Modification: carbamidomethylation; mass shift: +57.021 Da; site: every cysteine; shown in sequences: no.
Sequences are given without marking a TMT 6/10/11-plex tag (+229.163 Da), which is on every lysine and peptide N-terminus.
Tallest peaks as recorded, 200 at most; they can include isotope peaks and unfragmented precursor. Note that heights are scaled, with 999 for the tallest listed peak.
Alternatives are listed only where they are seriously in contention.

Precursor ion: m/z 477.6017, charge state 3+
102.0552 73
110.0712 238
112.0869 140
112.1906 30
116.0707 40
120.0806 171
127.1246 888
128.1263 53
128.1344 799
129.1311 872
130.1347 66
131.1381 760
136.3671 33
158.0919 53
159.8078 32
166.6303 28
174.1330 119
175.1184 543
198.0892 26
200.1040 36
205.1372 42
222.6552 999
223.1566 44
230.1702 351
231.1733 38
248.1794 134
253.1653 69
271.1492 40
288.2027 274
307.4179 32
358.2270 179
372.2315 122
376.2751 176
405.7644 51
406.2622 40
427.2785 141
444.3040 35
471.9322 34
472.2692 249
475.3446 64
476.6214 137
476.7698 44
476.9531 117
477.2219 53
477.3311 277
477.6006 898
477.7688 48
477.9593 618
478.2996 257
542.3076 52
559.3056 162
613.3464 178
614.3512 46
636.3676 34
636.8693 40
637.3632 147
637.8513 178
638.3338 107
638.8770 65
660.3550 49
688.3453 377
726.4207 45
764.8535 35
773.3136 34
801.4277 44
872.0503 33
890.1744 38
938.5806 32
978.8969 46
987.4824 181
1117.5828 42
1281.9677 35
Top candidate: QNSELADLRR
Est. probability: 99%
Modifications: only the fixed ones | Elemental formula: C56[13C]4H104N19[15N]O20 | Calculated monoisotopic mass: 1429.7840 Da | Matched intensity: 67% | Backbone bonds with an ion: 7 of 9 | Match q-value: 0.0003 | Neutral mass: 1429.783 Da
Fragment ions:
| m/z | ion |
|---|---|
| 175.1184 | y1 |
| 444.3040 | y3 |
| 222.6552 | y3^2+ |
| 372.2315 | y6^2+ |
| 358.2270 | b1 |
| 472.2692 | b2 |
| 559.3056 | b3 |
| 688.3453 | b4 |
| 801.4277 | b5 |
| 987.4824 | b7 |
| 158.0919 | y1-NH3 |
| 427.2785 | y3-NH3 |
| 542.3076 | y4-NH3 |
| 613.3464 | y5-NH3 |
| 726.4207 | y6-NH3 |
| 471.9322 | prec-NH3^3+ |
| 477.6006 | prec^3+ |
| 102.0552 | E immonium |
| 112.0869 | R-NH3 immonium |
| 230.1702 | tag ion |
| 127.1246 | reporter |
| 128.1263 | reporter |
| 128.1344 | reporter |
| 129.1311 | reporter |
| 130.1347 | reporter |
| 131.1381 | reporter |
| 223.1566 | y3^2+ 13C |
| 231.1733 | tag ion 13C |
| 614.3512 | y5-NH3 13C |

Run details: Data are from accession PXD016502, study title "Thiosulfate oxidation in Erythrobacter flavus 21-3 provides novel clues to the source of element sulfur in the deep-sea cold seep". Organism: Qipengyuania flava. The sample: strain: 21-3; genome: CP032228; material: cells; genotype: wild type; medium: 2216E marine broth in artificial seawater. For digestion, trypsin was used. Fragmentation: HCD; instrument: Q Exactive Plus.